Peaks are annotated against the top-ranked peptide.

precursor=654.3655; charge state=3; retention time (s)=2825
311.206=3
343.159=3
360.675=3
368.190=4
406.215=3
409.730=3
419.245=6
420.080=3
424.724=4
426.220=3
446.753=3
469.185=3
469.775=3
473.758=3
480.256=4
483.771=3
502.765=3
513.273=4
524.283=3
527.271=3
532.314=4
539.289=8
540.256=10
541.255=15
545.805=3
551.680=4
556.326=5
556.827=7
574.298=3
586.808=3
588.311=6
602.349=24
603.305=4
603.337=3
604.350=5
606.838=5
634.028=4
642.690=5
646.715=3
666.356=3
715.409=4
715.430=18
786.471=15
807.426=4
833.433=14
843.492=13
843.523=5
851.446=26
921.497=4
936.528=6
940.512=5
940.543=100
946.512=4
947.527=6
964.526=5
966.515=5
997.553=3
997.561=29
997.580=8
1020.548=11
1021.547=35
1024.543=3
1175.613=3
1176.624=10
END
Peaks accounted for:
- y6, 602.349
- y7, 715.430
- y8, 786.471
- y9, 843.492
- y10, 940.543
- y11, 997.561
- b5, 540.256
- b8, 851.446
- b8 2+, 426.220
- b9, 964.526
- b10, 1021.547
- b12, 1175.613
- b12 2+, 588.311
- b8-H2O, 833.433
- b9-H2O, 946.512
- b9-H2O 2+, 473.758
- a9, 936.528
- int AAEA, 343.159
Leading candidate: VMTHAPLTIGPGALAAEALK
Estimated confidence: probable, 90%
Mods: none
Calculated monoisotopic mass: 1960.0816 Da
Precursor mass error: -3.5 ppm
Matched intensity: 60%
Backbone bonds with an ion: 8 of 19
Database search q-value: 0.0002
From protein: Arabinose-5-phosphate isomerase (CCNA_02346, A0A0H3CA79)
Protein's organism: Caulobacter vibrioides
Neutral mass: 1960.075 Da
Specificity: one end was not made by the enzyme
Residues the ladder does not order: V1-A5, P6-T8, A15-K20

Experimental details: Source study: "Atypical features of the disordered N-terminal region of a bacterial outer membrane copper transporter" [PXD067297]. The origin of the sample is Caulobacter vibrioides NA1000. Conditions of this sample: strain: NA1000; medium: PYE. Digestion enzyme: trypsin. Tandem mass spectra were obtained on timsTOF Pro.